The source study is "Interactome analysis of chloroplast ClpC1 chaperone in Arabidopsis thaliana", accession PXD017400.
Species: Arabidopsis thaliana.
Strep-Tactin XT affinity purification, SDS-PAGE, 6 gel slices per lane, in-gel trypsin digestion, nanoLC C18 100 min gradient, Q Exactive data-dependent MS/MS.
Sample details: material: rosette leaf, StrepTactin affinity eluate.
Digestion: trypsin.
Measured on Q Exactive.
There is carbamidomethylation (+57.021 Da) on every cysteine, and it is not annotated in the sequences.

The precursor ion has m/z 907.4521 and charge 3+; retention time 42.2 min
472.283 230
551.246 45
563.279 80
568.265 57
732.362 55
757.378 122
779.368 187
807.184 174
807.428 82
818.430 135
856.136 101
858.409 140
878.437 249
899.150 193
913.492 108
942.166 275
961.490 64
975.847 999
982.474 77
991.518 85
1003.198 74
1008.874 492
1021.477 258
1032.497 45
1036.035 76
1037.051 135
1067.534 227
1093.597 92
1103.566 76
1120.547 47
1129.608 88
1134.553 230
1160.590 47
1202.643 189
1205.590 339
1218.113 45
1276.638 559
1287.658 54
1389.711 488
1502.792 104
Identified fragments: -
Sequence: unassigned
Measured neutral mass: 2719.334 Da